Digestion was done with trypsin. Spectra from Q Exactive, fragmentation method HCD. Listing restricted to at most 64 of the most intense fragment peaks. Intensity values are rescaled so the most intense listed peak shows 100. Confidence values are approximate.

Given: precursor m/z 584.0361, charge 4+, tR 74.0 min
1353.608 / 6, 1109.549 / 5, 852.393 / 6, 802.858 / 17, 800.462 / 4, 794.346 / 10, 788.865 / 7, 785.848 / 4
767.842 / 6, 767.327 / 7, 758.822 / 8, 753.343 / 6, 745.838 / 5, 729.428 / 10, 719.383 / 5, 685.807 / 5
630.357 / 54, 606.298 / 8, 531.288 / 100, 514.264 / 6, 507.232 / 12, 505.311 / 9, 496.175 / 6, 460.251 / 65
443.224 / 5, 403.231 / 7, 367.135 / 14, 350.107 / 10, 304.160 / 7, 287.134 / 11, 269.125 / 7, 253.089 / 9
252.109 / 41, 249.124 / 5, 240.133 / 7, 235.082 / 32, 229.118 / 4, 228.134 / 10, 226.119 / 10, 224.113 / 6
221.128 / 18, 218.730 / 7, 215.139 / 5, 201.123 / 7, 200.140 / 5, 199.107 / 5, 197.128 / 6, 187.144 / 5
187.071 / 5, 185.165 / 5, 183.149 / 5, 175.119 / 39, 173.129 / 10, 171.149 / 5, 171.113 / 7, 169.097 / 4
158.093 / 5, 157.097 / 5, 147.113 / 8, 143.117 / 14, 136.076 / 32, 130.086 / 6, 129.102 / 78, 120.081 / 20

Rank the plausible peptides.
NHDEGTKDRPYGYAVVAGVER
ID confidence: 0.99

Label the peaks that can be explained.
175.119 y1, 304.160 y2, 403.231 y3, 460.251 y4, 531.288 y5, 630.357 y6, 729.428 y7, 800.462 y8, 252.109 b2, 367.135 b3, 496.175 b4, 685.807 b12^2, 802.858 b14^2, 852.393 b15^2, 158.093 y1-NH3, 287.134 y2-NH3, 443.224 y4-NH3, 514.264 y5-NH3, 235.082 b2-NH3, 350.107 b3-NH3, 758.822 b13-NH3^2, 794.346 b14-NH3^2, 224.113 a2, 129.102 int GV-CO, 143.117 int AV-CO, 157.097 int GV, 171.113 int AV, 187.071 int EG, 201.123 int VE-CO, 228.134 int VAG, 229.118 int VE, 136.076 imm(Y)